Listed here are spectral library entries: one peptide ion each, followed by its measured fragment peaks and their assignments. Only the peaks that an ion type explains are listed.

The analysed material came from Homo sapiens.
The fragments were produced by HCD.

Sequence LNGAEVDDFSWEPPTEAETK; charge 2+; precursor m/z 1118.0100
129.102; 65 y1-H2O,
201.087; 11 internal AE,
228.136; 16 b2,
243.110; 16 internal NGA,
248.161; 33 y2,
258.108; 30 internal GAE,
285.156; 26 b3,
359.194; 14 y3-H2O,
372.151; 29 internal NGAE,
425.206; 26 internal EPPT,
448.243; 55 y4,
467.229; 23 b5-H2O,
468.210; 31 b5-NH3,
485.235; 20 b5,
496.239; 17 internal PPTEA,
577.285; 54 y5,
625.279; 61 internal PPTEAE,
775.383; 83 y7,
854.422; 55 y8-H2O,
872.436; 999 y8,
983.481; 63 y9-H2O,
1001.476; 65 y9,
1187.562; 61 y10,
1274.593; 113 y11,
1421.668; 72 y12,
1651.696; 92 y14
Reliability: confident, 99%

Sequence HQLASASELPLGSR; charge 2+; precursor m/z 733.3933
110.072; 430 imm(H),
175.120; 54 y1,
214.156; 49 internal QL-CO,
242.150; 58 internal QL,
248.115; 111 b2-H2O,
249.099; 328 b2-NH3,
266.125; 749 b2,
313.188; 33 internal QLA,
319.173; 34 y3,
361.199; 241 b3-H2O,
379.209; 193 b3,
450.246; 163 b4,
512.283; 47 y5-NH3,
519.265; 38 b5-H2O,
529.311; 262 y5,
537.280; 45 b5,
590.308; 34 b6-H2O,
608.318; 43 b6,
642.393; 201 y6,
655.857; 123 y13-H2O 2+,
724.390; 121 parent-H2O 2+,
771.438; 73 y7,
824.388; 40 b8,
858.468; 211 y8,
929.506; 168 y9,
937.481; 65 b9,
1016.539; 406 y10,
1087.576; 561 y11,
1182.653; 29 y12-H2O,
1200.662; 999 y12,
1328.724; 186 y13
Reliability: confident, 99%

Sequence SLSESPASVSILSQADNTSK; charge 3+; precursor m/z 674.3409
101.072; 152 imm(Q),
129.103; 181 y1-H2O,
147.113; 204 y1,
173.129; 999 a2,
201.124; 597 b2,
234.145; 118 y2,
256.130; 126 internal SPA,
449.236; 133 y4,
564.265; 192 y5,
635.302; 307 y6,
763.365; 150 y7,
840.419; 103 b9-H2O,
850.392; 694 y8,
927.446; 196 b10-H2O,
963.480; 385 y9,
1076.556; 99 y10,
1163.590; 149 y11
Reliability: confident, 99%

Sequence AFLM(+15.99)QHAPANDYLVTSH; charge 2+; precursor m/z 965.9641
110.072; 523 imm(H),
120.081; 155 imm(F),
136.076; 192 imm(Y),
156.077; 999 y1,
173.128; 72 internal VT-CO,
191.118; 101 a2,
201.123; 72 internal VT,
209.103; 34 internal HA,
219.113; 157 b2,
225.099; 173 y2-H2O,
243.109; 451 y2,
261.158; 36 internal FL,
276.102; 68 internal M(+15.99)Q,
332.197; 106 b3,
344.157; 533 y3,
398.168; 88 internal PAND,
443.226; 217 y4,
479.232; 60 b4,
556.309; 66 y5,
606.774; 80 b11 2+,
607.278; 118 b11 2+ isotope,
674.312; 86 internal PANDYL,
680.350; 82 b6-CH4SO,
688.313; 35 b12 2+,
688.811; 58 b12 2+ isotope,
716.356; 128 a6,
719.366; 71 y6,
744.350; 178 b6,
751.393; 209 b7-CH4SO,
787.389; 83 a7,
815.385; 299 b7,
933.957; 193 parent-CH4SO 2+,
934.463; 291 parent-CH4SO 2+ isotope,
948.444; 65 y8,
957.454; 99 parent-NH3 2+,
1098.516; 59 y10-H2O,
1116.531; 344 y10,
1187.568; 119 y11
Reliability: confident, 99%